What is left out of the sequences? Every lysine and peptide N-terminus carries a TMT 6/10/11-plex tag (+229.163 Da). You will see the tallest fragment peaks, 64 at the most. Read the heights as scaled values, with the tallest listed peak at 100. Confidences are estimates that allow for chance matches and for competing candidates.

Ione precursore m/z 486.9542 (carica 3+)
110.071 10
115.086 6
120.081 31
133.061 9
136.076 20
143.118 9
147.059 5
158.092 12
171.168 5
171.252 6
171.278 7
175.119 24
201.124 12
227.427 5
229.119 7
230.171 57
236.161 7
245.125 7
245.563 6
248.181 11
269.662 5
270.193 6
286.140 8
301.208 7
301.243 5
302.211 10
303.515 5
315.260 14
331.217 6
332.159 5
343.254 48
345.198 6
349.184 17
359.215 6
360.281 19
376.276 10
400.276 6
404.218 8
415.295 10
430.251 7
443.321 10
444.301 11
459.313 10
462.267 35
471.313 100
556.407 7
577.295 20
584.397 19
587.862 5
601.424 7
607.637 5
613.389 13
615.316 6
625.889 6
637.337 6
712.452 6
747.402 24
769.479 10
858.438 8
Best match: LQLQGLDLSSR
Confidence: 99%
Competing matches: -
Chemical formula: C60[13C]4H112N17[15N]O20
Theoretical neutral mass: 1457.8405 Da
Precursor mass error: +0.2 ppm
Explained intensity: 59%
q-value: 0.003
Protein: Centromere protein F (CENPF, P49454)
Measured neutral mass: 1457.841 Da
Interpreted peaks: 175.12: y1+, 349.18: y3+, 462.27: y4+, 577.30: y5+, 747.40: y7+, 343.25: b1+, 471.31: b2+, 584.40: b3+, 712.45: b4+, 769.48: b5+, 158.09: y1-NH3+, 245.13: y2-NH3+, 332.16: y3-NH3+, 858.44: y8-NH3+, 315.26: a1+, 443.32: a2+, 556.41: a3+, 201.12: internal LS, 229.12: internal LD, 286.14: internal GLD, 230.17: whole tag

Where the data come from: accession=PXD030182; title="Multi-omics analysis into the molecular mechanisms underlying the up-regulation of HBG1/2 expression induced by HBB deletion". This sample is of Homo sapiens origin. The study asks how homozygous knockout of HBB in the human erythroid progenitor cell line HUDEP2 leads to up-regulation of HBG1/2 (fetal globin). Wild-type and HBB-knockout cells (three biological replicates each) were compared by ATAC-seq, RNA-seq, TMT-labelled proteomics and TiO2-enriched phosphoproteomics. Conditions of this sample: strain: HUDEP2; material: cells; mixed conditions: wild type and HBB knockout. The proteins had been digested by trypsin. Instrument used: LTQ Orbitrap. Fragmentation used: HCD.